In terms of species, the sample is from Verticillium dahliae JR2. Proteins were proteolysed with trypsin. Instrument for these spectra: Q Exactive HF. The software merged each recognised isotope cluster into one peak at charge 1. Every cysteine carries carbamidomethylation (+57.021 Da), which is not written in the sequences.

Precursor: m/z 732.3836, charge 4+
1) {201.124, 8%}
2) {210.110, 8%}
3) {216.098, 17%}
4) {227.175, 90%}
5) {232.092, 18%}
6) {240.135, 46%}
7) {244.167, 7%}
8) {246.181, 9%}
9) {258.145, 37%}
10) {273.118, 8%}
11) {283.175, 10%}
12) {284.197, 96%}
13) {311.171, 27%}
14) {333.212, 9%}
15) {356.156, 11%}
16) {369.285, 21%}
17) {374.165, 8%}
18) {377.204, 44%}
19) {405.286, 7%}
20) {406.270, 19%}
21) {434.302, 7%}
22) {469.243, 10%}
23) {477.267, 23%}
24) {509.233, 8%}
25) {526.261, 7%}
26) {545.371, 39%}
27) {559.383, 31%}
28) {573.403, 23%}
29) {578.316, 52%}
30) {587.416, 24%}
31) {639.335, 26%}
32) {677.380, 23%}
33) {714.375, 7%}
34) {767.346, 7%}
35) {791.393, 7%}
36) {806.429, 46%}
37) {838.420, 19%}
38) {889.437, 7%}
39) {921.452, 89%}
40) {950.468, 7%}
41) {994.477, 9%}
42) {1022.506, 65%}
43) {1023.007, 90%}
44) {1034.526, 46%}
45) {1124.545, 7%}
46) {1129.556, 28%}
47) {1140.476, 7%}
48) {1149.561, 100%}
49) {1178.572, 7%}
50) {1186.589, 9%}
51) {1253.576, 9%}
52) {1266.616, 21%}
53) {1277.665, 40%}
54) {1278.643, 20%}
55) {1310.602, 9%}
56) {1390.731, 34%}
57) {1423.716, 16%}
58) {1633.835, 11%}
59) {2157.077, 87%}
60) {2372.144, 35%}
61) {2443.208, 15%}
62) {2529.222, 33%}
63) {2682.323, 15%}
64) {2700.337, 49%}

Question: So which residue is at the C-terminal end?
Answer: K = lysine.

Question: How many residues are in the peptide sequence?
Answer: Peptide length = 28 residues.

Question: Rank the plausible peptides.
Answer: LIGLSANTLGSHEGWIKDIDEVTGSSVK
Conf.: 0.99

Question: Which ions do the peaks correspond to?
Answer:
* 246.181 = y(2)
* 333.212 = y(3)
* 477.267 = y(5)
* 578.316 = y(6)
* 677.380 = y(7)
* 806.429 = y(8)
* 921.452 = y(9)
* 1034.526 = y(10)
* 1149.561 = y(11)
* 1277.665 = y(12)
* 639.335 = y(12)^2
* 1390.731 = y(13)
* 1633.835 = y(15)
* 950.468 = y(17)^2
* 1022.506 = y(19)^2
* 2157.077 = y(20)
* 1129.556 = y(21)^2
* 2372.144 = y(22)
* 1186.589 = y(22)^2
* 791.393 = y(22)^3
* 2443.208 = y(23)
* 2700.337 = y(26)
* 227.175 = b(2)
* 284.197 = b(3)
* 2682.323 = y(26)-18
* 201.124 = internal LS
* 216.098 = internal NT
* 232.092 = internal GSS
* 240.135 = internal GLS-18
* 258.145 = internal GLS
* 273.118 = internal SAN
* 374.165 = internal SANT
* 1023.007 = y(19)^2 13C

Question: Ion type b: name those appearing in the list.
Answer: b2 and b3.

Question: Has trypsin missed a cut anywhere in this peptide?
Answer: Yes; the enzyme missed 1, after K17.

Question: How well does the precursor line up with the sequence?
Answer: Expected m/z 732.3844; deviation -1.0 ppm.